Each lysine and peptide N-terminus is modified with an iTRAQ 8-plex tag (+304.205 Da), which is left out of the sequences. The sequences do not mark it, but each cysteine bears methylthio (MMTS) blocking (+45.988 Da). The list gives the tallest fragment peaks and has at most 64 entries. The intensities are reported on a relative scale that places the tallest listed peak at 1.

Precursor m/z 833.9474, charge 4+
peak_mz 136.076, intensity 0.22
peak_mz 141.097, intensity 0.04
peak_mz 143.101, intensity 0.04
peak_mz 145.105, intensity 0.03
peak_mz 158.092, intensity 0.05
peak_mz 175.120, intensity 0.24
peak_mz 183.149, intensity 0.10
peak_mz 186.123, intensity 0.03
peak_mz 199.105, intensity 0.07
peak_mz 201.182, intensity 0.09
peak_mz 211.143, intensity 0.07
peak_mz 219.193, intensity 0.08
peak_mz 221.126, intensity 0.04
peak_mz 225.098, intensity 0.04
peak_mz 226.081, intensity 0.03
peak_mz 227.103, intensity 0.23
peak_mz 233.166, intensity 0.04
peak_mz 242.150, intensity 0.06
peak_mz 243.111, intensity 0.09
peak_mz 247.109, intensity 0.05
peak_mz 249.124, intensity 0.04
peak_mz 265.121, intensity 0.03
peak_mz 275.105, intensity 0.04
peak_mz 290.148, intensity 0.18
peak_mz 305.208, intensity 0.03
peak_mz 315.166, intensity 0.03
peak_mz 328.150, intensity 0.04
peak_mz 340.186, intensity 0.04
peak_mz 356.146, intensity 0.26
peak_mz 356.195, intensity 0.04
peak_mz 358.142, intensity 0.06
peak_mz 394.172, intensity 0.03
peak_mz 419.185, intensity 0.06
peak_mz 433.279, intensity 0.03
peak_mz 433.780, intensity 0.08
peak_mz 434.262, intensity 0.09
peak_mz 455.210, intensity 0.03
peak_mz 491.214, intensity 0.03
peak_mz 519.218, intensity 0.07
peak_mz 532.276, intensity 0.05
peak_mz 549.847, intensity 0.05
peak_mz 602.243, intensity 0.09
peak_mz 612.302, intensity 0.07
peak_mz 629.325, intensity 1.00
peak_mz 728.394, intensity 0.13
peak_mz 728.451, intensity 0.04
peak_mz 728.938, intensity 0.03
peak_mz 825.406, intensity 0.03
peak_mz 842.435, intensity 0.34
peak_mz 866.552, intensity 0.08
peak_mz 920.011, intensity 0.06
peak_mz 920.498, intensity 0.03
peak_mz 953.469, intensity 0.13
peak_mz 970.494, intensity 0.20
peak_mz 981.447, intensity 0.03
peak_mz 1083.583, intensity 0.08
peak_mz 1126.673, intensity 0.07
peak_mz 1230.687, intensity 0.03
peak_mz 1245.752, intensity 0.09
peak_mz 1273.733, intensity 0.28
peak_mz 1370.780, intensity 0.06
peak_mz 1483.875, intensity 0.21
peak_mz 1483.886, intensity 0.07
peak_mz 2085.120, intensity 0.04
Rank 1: EKPYFPIPEEYTFIQNVPLEDR (secure)
Modifications: only the fixed ones
Formula: C142[13C]14H234N34[15N]2O44
Theoretical neutral mass: 3331.7590 Da
Explained intensity: 78%
From protein: Heterogeneous nuclear ribonucleoprotein U (HNRNPU, Q00839)
Residues: 463-484
Protein's organism: Homo sapiens
What each peak is:
peak_mz 136.076, intensity 0.22, assignment immonium Y
peak_mz 141.097, intensity 0.04, assignment n/a
peak_mz 143.101, intensity 0.04, assignment n/a
peak_mz 145.105, intensity 0.03, assignment n/a
peak_mz 158.092, intensity 0.05, assignment y1-NH3+
peak_mz 175.120, intensity 0.24, assignment y1+
peak_mz 183.149, intensity 0.10, assignment int PI-CO
peak_mz 186.123, intensity 0.03, assignment n/a
peak_mz 199.105, intensity 0.07, assignment int PE-CO
peak_mz 201.182, intensity 0.09, assignment n/a
peak_mz 211.143, intensity 0.07, assignment int PI
peak_mz 219.193, intensity 0.08, assignment n/a
peak_mz 221.126, intensity 0.04, assignment n/a
peak_mz 225.098, intensity 0.04, assignment n/a
peak_mz 226.081, intensity 0.03, assignment n/a
peak_mz 227.103, intensity 0.23, assignment int PE
peak_mz 233.166, intensity 0.04, assignment n/a
peak_mz 242.150, intensity 0.06, assignment int IQ
peak_mz 243.111, intensity 0.09, assignment n/a
peak_mz 247.109, intensity 0.05, assignment n/a
peak_mz 249.124, intensity 0.04, assignment int TF
peak_mz 265.121, intensity 0.03, assignment n/a
peak_mz 275.105, intensity 0.04, assignment n/a
peak_mz 290.148, intensity 0.18, assignment y2+
peak_mz 305.208, intensity 0.03, assignment n/a
peak_mz 315.166, intensity 0.03, assignment y5++
peak_mz 328.150, intensity 0.04, assignment n/a
peak_mz 340.186, intensity 0.04, assignment int IPE
peak_mz 356.146, intensity 0.26, assignment int PEE
peak_mz 356.195, intensity 0.04, assignment int IQN
peak_mz 358.142, intensity 0.06, assignment n/a
peak_mz 394.172, intensity 0.03, assignment n/a
peak_mz 419.185, intensity 0.06, assignment y3+
peak_mz 433.279, intensity 0.03, assignment n/a
peak_mz 433.780, intensity 0.08, assignment b2++
peak_mz 434.262, intensity 0.09, assignment b1+
peak_mz 455.210, intensity 0.03, assignment int PLED
peak_mz 491.214, intensity 0.03, assignment n/a
peak_mz 519.218, intensity 0.07, assignment n/a
peak_mz 532.276, intensity 0.05, assignment y4+
peak_mz 549.847, intensity 0.05, assignment n/a
peak_mz 602.243, intensity 0.09, assignment n/a
peak_mz 612.302, intensity 0.07, assignment y5-NH3+
peak_mz 629.325, intensity 1.00, assignment y5+
peak_mz 728.394, intensity 0.13, assignment y6+
peak_mz 728.451, intensity 0.04, assignment n/a
peak_mz 728.938, intensity 0.03, assignment n/a
peak_mz 825.406, intensity 0.03, assignment y7-NH3+
peak_mz 842.435, intensity 0.34, assignment y7+
peak_mz 866.552, intensity 0.08, assignment b2+
peak_mz 920.011, intensity 0.06, assignment b10++
peak_mz 920.498, intensity 0.03, assignment n/a
peak_mz 953.469, intensity 0.13, assignment y8-NH3+
peak_mz 970.494, intensity 0.20, assignment y8+
peak_mz 981.447, intensity 0.03, assignment n/a
peak_mz 1083.583, intensity 0.08, assignment y9+
peak_mz 1126.673, intensity 0.07, assignment b4+
peak_mz 1230.687, intensity 0.03, assignment n/a
peak_mz 1245.752, intensity 0.09, assignment a5+
peak_mz 1273.733, intensity 0.28, assignment b5+
peak_mz 1370.780, intensity 0.06, assignment b6+
peak_mz 1483.875, intensity 0.21, assignment b7+
peak_mz 1483.886, intensity 0.07, assignment n/a
peak_mz 2085.120, intensity 0.04, assignment b12-H2O+

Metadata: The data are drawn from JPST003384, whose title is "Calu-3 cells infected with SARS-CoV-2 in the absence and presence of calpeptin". Organism(s): Homo sapiens. Recorded for this sample: strain: Calu-3; material: cells. The digesting enzyme was trypsin. Instrument for these spectra: TripleTOF 5600.